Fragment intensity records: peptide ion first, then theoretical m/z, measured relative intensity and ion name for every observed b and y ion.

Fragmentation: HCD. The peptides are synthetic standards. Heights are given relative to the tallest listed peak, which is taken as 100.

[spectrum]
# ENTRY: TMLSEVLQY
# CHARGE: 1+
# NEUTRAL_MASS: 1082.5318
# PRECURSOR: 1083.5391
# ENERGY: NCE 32
# Ion m/z	Relative	Ion
182.081	2	y1
233.095	100	b2
310.140	21	y2
346.180	61	b3
423.224	8	y3
433.212	26	b4
522.292	1	y4
562.254	48	b5
661.323	36	b6
774.407	6	b7

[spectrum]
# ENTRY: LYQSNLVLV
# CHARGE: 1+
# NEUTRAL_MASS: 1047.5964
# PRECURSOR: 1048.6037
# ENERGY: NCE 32
# Ion m/z	Relative	Ion
231.170	5	y2
277.155	29	b2
405.213	52	b3
492.245	14	b4
606.288	61	b5
719.372	100	b6
818.441	30	b7
931.525	5	b8

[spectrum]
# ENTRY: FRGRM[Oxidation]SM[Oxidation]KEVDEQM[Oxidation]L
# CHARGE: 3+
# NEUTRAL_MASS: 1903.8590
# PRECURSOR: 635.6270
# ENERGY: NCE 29
# Ion m/z	Relative	Ion
132.102	10	y1
259.153	1	b4²⁺
279.137	83	y2
304.177	2	b2
407.196	7	y3
449.705	3	b7²⁺
513.752	3	b8²⁺
536.238	1	y4
578.273	12	b9²⁺
627.808	16	b10²⁺
685.321	53	b11²⁺
749.842	49	b12²⁺
813.872	100	b13²⁺
879.376	3	y7
887.389	13	b14²⁺

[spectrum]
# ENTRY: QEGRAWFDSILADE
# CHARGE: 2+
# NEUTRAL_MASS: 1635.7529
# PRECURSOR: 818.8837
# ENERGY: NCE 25
# Ion m/z	Relative	Ion
148.060	43	y1
258.108	9	b2
263.087	83	y2
334.124	43	y3
447.209	77	y4
471.231	4	b4
495.725	6	b8²⁺
539.241	72	b9²⁺
542.268	7	b5
560.293	8	y5
595.783	93	b10²⁺
647.325	6	y6
652.325	80	b11²⁺
687.844	31	b12²⁺
728.347	19	b6
745.357	48	b13²⁺
875.416	19	b7
909.420	4	y8
990.443	22	b8
1077.475	34	b9
1190.559	100	b10
1303.643	58	b11
1374.680	20	b12
1379.659	8	y12

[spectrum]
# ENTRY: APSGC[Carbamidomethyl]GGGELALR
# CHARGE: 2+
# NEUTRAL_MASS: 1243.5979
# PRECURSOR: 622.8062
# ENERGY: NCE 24
# Ion m/z	Relative	Ion
169.097	18	b2
175.119	9	y1
256.129	10	b3
288.203	5	y2
313.151	8	b4
359.240	6	y3
466.735	6	y9²⁺
472.324	8	y4
473.181	11	b5
538.761	14	y11²⁺
587.288	100	y12²⁺
658.388	7	y6
715.410	11	y7
772.431	31	y8
773.288	5	b9
886.372	4	b10
932.462	13	y9
957.409	4	b11
989.483	18	y10
1070.494	3	b12
1076.515	31	y11

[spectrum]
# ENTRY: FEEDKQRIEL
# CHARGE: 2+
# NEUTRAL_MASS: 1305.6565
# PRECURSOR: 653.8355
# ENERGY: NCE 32
# Ion m/z	Relative	Ion
132.102	6	y1
277.118	72	b2
393.745	9	y6²⁺
406.161	7	b3
467.225	31	b7²⁺
515.780	23	y8²⁺
523.767	13	b8²⁺
530.330	25	y4
580.301	28	y9²⁺
588.288	49	b9²⁺
658.388	46	y5
786.483	55	y6
901.510	58	y7
933.442	8	b7
1030.553	100	y8
1159.595	23	y9

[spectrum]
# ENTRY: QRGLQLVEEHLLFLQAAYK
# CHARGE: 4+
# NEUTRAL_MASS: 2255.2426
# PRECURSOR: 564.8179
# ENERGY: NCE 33
# Ion m/z	Relative	Ion
147.113	59	y1
228.140	18	b4²⁺
292.169	44	b5²⁺
310.176	31	y2
452.250	38	y4
455.272	62	b4
580.309	38	y5
583.331	100	b5
595.817	38	b10²⁺
602.348	54	y10²⁺
652.359	64	b11²⁺
666.869	18	y11²⁺
693.393	38	y6
708.902	51	b12²⁺
731.390	54	y12²⁺
780.925	59	y13²⁺
782.436	18	b13²⁺
837.467	38	y14²⁺
840.461	49	y7
953.545	49	y8
1066.630	21	y9

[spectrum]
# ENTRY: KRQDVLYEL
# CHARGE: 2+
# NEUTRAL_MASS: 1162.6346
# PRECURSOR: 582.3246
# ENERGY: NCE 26
# Ion m/z	Relative	Ion
132.102	9	y1
261.145	13	y2
370.724	9	b6²⁺
424.208	13	y3
452.256	35	b7²⁺
516.777	100	b8²⁺
528.289	9	b4
627.357	17	b5
740.441	48	b6
903.505	52	b7
1032.547	13	b8

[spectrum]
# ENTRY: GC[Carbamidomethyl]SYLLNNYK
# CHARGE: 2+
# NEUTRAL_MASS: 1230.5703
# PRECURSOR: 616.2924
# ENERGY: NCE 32
# Ion m/z	Relative	Ion
147.113	11	y1
218.059	61	b2
305.091	21	b3
310.176	19	y2
382.719	2	y6²⁺
424.219	29	y3
468.155	3	b4
538.262	68	y4
581.239	3	b5
651.346	100	y5
764.430	80	y6
927.493	43	y7
1014.525	85	y8

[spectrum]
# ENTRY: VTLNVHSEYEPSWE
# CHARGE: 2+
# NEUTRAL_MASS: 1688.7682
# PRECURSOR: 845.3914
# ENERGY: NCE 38
# Ion m/z	Relative	Ion
148.060	34	y1
201.123	41	b2
334.140	100	y2
421.172	19	y3
428.250	65	b4
518.225	60	y4
527.319	41	b5
635.309	4	b11²⁺
664.378	58	b6
745.333	9	y12²⁺
751.410	39	b7
880.452	57	b8
1043.516	32	b9
1172.558	55	b10

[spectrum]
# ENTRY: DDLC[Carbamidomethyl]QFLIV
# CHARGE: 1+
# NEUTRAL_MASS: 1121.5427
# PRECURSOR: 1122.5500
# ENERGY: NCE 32
# Ion m/z	Relative	Ion
231.061	11	b2
344.145	54	b3
504.176	32	b4
632.234	31	b5
779.303	100	b6
892.387	21	b7